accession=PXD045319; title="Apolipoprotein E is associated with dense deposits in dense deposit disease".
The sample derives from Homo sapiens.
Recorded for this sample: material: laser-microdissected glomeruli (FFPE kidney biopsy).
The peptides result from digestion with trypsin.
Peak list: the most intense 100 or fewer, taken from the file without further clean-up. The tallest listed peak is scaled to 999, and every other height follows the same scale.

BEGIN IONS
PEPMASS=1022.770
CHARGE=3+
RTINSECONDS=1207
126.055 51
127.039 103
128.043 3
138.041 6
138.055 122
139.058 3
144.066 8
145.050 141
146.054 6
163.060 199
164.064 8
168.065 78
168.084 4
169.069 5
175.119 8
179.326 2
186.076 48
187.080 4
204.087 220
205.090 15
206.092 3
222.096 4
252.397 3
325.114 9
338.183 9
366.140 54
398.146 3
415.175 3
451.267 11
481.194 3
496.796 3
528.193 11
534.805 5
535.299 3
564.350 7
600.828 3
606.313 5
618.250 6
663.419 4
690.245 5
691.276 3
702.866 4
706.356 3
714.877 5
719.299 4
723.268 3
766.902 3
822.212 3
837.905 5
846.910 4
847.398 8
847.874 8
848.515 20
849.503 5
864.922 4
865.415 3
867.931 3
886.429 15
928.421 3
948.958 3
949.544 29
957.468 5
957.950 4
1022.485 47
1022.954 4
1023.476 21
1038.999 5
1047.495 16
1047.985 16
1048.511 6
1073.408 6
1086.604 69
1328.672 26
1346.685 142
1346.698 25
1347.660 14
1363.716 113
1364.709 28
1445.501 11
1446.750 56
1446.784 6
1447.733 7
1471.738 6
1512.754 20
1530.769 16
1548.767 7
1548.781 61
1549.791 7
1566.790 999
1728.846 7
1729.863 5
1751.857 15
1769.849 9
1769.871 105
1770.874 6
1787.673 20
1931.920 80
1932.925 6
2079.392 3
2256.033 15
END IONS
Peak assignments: 451.267 = y3; 848.515 = y7; 949.544 = y8; 1086.604 = y9; 138.055 = oxonium HexNAc fragment; 168.065 = oxonium HexNAc-2H2O; 186.076 = oxonium HexNAc-H2O; 204.087 = oxonium HexNAc; 366.140 = oxonium HexHexNAc; 528.193 = oxonium Hex2HexNAc; 1047.495 = Y4++; 1363.716 = Y0; 1566.790 = Y1; 1769.871 = Y2; 1931.920 = Y3; 2256.033 = Y5; 139.058 = oxonium HexNAc fragment isotope; 169.069 = oxonium HexNAc-2H2O isotope; 187.080 = oxonium HexNAc-H2O isotope; 205.090 = oxonium HexNAc isotope; 206.092 = oxonium HexNAc 2nd isotope; 1364.709 = Y0 isotope; 1770.874 = Y2 isotope; 1932.925 = Y3 isotope
Best hit: YN(HexNAc2Hex8)HTGQVIIYR, 90%
Modified residues: an N-glycan of composition HexNAc2Hex8 on N2
Elemental formula: C126H200N20O67
Monoisotopic mass: 3065.2858 Da
Explained intensity: 62%
Cleavages seen: 4 of 10
From protein: Integrin alpha-1 (ITGA1, P56199)
Residues: 459-469
Organism: Homo sapiens